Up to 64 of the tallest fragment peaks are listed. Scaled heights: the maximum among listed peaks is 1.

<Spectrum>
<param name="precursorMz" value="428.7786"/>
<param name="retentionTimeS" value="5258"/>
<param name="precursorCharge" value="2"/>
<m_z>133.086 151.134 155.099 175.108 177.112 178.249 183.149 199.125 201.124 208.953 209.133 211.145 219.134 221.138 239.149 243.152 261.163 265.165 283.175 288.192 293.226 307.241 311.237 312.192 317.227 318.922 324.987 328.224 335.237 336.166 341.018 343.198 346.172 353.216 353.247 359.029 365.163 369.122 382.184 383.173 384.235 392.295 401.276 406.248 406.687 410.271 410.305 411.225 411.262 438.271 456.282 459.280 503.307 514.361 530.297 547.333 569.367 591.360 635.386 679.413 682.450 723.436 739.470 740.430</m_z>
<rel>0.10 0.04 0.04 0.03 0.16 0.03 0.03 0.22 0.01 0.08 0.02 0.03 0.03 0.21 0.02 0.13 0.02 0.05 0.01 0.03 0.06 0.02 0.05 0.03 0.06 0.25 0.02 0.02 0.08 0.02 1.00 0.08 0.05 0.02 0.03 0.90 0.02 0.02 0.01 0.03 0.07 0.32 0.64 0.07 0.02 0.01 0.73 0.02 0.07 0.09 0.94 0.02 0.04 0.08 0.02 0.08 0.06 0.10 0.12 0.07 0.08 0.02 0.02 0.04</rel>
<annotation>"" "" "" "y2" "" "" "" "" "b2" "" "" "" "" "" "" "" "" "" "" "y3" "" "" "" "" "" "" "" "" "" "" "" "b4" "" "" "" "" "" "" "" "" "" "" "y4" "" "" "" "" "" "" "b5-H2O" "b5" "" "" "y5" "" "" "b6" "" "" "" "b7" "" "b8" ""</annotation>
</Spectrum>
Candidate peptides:
* SIAAILIGV: 95%
PTMs: none
Molecular formula: C40H73N9O11
Monoisotopic mass: 855.5430 Da
Mass error: -0.4 ppm
Intensity explained: 26%
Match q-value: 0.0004
Precursor neutral mass: 855.543 Da
Stretches of unproven order: S1-I2

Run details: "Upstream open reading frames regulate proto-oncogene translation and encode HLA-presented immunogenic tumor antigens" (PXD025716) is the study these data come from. The sample was obtained from Homo sapiens. HLA class I immunoaffinity purification with pan-HLA antibody W6/32 from CD34-enriched progenitor cells; peptides separated on 25 cm PepMap nano-LC column, 90 min gradient, Orbitrap Fusion Lumos, data-dependent top-speed CID, m/z 400–650. The sample: material: CD34-enriched hematopoietic progenitor cells from mobilized blood; clinical group: benign (no hematological malignancy); extract: HLA class I peptides (W6/32 immunoaffinity); method: nano-LC-MS/MS, Orbitrap Fusion Lumos, CID, positive. Proteolytic digestion was not part of the sample preparation. Dissociation method: CID.